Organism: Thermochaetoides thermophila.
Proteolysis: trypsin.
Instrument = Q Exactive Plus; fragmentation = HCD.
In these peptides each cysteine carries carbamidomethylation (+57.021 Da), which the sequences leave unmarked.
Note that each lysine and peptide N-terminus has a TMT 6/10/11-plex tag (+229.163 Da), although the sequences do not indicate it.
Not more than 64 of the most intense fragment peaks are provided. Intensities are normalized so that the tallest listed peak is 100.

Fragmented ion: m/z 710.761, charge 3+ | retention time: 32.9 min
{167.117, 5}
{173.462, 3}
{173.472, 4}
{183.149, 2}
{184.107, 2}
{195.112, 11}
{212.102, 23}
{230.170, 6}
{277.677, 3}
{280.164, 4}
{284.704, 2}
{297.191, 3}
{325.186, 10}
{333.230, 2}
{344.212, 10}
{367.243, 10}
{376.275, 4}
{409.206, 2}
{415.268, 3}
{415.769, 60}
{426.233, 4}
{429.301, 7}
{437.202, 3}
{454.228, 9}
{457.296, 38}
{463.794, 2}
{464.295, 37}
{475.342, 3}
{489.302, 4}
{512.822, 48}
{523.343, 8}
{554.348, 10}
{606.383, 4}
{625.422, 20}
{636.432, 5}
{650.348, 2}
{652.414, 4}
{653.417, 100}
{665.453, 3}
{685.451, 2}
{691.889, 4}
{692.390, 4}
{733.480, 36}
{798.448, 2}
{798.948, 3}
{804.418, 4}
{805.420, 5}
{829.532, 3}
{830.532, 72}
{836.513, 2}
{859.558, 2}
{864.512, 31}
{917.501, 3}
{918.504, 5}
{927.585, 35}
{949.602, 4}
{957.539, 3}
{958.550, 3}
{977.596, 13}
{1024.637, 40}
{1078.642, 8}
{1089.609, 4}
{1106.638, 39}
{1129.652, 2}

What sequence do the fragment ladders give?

In neutral form, the 3+ precursor at m/z 710.761 has a mass of 2129.261 Da.

y-ion ladder, read starting at the C-terminus, from H2O plus a proton (19.018):
y2 523.343: +504.325 = possibly F + K(+229.16) (order not shown)
y3 636.432: +113.089 = L/I
y4 733.480: +97.048 = P
y5 830.532: +97.052 = P
y6 927.585: +97.053 = P
y7 1024.637: +97.052 = P
How far from the last y ion to MH+? 1105.63 = a gap, left open

Starting from a proton (1.007), the b series reads from the N-terminus:
b1 344.212: +343.205 = N with the terminal +229.16
b2 457.296: +113.084 = L/I
b3 554.348: +97.052 = P
b4 653.417: +99.069 = V
b6 864.512: +211.095 = possibly N + P (order not shown)
b7 977.596: +113.084 = L/I
b8 1106.638: +129.042 = E

Together the steps give NLPV<gap 211.095>LEPPPPL<gap 504.325>, with each open stretch written as its mass. Leu and Ile weigh the same, so both are written L.

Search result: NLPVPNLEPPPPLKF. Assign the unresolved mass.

211.095 Da is PN, whose residues add up to 211.096.
504.325 Da is K[TMT6plex]F, whose residues add up to 504.326.
Whole peptide: calculated 2129.265 Da, measured 2129.261.

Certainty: very high, 99%
Peak labels:
  167.117 internal-PP-CO
  184.107 internal-PN-CO
  195.112 internal-PP
  212.102 internal-PN
  230.170 whole tag
  325.186 internal-PNL
  344.212 b(1)
  367.243 y(4)++
  415.769 y(5)++
  429.301 a(2)
  454.228 internal-PNLE
  457.296 b(2)
  464.295 y(6)++
  512.822 y(7)++
  523.343 y(2)
  554.348 b(3)
  625.422 a(4)
  636.432 y(3)
  650.348 internal-PVPNLE
  653.417 b(4)
  665.453 internal-PPLK
  733.480 y(4)
  830.532 y(5)
  836.513 a(6)
  859.558 internal-PPPPLK
  864.512 b(6)
  927.585 y(6)
  949.602 a(7)
  977.596 b(7)
  1024.637 y(7)
  1078.642 a(8)
  1089.609 b(8)-NH3
  1106.638 b(8)